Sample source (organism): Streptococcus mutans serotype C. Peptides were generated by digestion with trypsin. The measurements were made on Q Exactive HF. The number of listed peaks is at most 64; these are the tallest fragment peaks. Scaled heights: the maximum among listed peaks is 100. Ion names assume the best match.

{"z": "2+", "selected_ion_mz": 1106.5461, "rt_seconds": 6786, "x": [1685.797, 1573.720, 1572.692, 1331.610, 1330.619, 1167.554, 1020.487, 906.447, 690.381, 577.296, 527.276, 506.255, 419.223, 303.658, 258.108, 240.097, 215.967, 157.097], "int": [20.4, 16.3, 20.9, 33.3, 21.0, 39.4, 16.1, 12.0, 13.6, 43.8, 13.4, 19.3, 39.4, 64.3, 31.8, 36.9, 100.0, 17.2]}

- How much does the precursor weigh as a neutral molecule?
  With 1.00728 as the proton mass, (m/z − 1.00728) × 2 = 2211.078 Da.

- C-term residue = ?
  Lysine (K).

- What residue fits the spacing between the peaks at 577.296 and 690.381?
  The gap is 113.085, which matches leucine or isoleucine (L/I), residue mass 113.084.

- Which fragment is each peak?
  b2 = 157.097 | internal-EQ-H2O = 240.097 | internal-EQ = 258.108 | y4 = 419.223 | y5 = 506.255 | b5 = 527.276 | y6 = 577.296 | y7 = 690.381 | y9 = 906.447 | y10 = 1020.487 | y11 = 1167.554 | y12 = 1330.619 | y15 = 1685.797

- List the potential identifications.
  GVEQILNQYFNSELASGNTK
Confidence in the match: almost certain, 99%

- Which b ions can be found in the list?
  b2 and b5.